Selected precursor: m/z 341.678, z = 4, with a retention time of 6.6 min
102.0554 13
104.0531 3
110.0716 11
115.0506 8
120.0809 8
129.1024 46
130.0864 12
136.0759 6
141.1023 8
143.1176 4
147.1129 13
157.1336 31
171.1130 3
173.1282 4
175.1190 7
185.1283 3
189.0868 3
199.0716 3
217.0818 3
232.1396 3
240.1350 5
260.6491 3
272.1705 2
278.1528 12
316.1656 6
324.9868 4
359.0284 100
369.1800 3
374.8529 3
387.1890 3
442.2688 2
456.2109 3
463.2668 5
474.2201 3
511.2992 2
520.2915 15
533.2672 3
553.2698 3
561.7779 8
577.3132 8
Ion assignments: {"102.0554": "imm. E", "104.0531": "imm. M", "129.1024": "y1-18", "130.0864": "y1-17", "147.1129": "y1", "157.1336": "a2", "185.1283": "b2", "260.6491": "y3^2", "278.1528": "y2", "369.1800": "KEE-18 internal", "387.1890": "KEE internal", "442.2688": "b4", "474.2201": "KEES internal", "520.2915": "y3", "577.3132": "y4"}
Proposed peptide: AIKEESEGK(gg)MK - high
Chemical formula: C56H98N16O21S
Intensity explained: 44%
Order not shown by the fragments: A1-I2, K3-E4, E5-E7

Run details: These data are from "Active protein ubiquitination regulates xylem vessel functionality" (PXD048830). The sample material stems from Arabidopsis thaliana. Digestion of the proteins employed trypsin. Fragment spectra were generated by HCD and measured on Q Exactive Plus.